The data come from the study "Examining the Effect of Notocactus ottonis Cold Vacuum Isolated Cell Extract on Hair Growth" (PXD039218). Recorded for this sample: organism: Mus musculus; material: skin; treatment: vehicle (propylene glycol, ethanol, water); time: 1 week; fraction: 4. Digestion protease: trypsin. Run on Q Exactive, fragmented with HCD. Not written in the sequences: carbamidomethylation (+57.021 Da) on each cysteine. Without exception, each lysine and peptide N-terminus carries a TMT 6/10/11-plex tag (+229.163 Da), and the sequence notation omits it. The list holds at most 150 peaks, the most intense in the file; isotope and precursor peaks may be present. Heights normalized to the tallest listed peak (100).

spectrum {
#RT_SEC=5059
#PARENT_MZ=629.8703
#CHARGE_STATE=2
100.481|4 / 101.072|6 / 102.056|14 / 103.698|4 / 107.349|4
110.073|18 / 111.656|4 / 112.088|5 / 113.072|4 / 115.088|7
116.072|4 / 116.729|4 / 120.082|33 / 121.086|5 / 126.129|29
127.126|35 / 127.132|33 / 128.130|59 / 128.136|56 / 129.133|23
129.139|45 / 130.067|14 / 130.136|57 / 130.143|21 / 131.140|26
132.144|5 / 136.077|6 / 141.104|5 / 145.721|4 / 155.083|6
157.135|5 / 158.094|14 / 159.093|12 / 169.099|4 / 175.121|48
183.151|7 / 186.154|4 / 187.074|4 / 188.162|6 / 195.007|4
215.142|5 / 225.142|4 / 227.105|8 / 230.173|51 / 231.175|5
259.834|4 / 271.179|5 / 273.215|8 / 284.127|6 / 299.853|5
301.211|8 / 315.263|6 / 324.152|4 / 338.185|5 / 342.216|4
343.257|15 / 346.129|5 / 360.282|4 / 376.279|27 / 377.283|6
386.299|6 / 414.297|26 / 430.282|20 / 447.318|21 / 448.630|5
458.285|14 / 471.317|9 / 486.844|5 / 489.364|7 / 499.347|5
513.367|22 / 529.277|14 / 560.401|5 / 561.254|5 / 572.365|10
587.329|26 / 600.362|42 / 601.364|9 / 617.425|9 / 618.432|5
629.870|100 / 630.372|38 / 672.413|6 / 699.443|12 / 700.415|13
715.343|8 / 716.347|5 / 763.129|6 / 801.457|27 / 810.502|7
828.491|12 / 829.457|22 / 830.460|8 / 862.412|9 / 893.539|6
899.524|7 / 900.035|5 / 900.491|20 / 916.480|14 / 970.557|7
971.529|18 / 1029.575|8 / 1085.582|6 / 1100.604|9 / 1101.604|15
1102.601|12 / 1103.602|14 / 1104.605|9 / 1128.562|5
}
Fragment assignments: 102.06 imm. E, 112.09 imm. R-NH3, 126.13 tag reporter, 127.13 tag reporter, 127.13 tag reporter, 128.13 tag reporter, 128.14 tag reporter, 129.13 tag reporter, 129.14 tag reporter, 130.14 tag reporter, 130.14 tag reporter, 131.14 tag reporter, 132.14 tag reporter 13C, 158.09 y1-NH3, 175.12 y1, 230.17 whole tag, 231.18 whole tag 13C, 271.18 y2-NH3, 315.26 a1, 342.22 y3-NH3, 343.26 b1, 430.28 y4, 458.29 b2, 587.33 b3, 629.87 prec(2+), 630.37 prec(2+) 13C, 672.41 y6, 700.42 b4, 801.46 y7, 829.46 b5, 830.46 b5 13C, 900.49 b6, 916.48 y8, 971.53 b7
Ranked matches: {"LDELEAALR": "high, 99%"}
Mods: only the fixed ones | Calculated monoisotopic mass: 1257.7132 Da | Error: +10.2 ppm | Explained intensity: 58% | Cleavages seen: 8 of 8 | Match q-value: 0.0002 | Observed mass: 1257.726 Da | Stretches of unproven order: none